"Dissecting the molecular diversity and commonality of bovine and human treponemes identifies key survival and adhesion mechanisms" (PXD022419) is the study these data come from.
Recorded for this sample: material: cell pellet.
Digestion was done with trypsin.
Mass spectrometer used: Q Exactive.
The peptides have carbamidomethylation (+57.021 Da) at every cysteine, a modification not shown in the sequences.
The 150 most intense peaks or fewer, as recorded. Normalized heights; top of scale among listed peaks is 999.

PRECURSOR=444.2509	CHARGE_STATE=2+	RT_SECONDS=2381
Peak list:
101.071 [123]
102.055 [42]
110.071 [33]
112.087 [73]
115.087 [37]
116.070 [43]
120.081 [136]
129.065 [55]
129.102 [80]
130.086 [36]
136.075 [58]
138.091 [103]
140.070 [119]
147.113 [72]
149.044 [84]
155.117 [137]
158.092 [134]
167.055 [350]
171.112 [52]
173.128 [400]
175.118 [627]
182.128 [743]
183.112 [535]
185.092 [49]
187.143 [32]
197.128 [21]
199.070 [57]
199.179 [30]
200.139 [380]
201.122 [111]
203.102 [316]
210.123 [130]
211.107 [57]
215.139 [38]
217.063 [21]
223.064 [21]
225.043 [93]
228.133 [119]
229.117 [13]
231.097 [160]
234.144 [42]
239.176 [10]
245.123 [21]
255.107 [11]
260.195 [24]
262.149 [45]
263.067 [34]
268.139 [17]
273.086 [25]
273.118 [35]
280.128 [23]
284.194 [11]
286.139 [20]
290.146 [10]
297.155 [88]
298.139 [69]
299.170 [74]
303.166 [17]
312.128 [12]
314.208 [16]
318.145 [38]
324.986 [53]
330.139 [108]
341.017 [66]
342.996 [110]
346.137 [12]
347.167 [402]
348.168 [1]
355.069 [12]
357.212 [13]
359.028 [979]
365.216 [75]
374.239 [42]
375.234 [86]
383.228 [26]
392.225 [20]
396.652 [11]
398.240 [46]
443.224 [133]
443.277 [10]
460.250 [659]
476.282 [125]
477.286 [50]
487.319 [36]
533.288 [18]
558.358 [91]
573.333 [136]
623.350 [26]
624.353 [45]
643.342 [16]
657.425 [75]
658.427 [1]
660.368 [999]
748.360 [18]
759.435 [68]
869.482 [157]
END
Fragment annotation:
101.071	a1
112.087	immonium R-NH3
158.092	y1-NH3
175.118	y1
200.139	a2
210.123	b2-H2O
211.107	b2-NH3
228.133	b2
273.118	y2-NH3
284.194	int(ILG)
286.139	int(LGD)
290.146	y2
297.155	b3-H2O
298.139	b3-NH3
314.208	int(SIL)
330.139	y3-NH3
347.167	y3
348.168	y3 13C
460.250	y4
573.333	y5
643.342	y6-NH3
660.368	y6
759.435	y7
Ranked matches: {"QVSILGDR": "confident, 99%"}
PTMs: none
Molecular formula: C37H66N12O13
Calculated monoisotopic mass: 886.4872 Da
Error: +0.0 ppm
Bonds covered: 7 of 7
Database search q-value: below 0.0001
Observed mass: 886.487 Da
Probably co-isolated: TEVALNIK/2 at m/z 444.26, with y1 147.113, b2 231.097, y2 260.195, y3 374.239, y4 487.319, y5 558.358, y6 657.425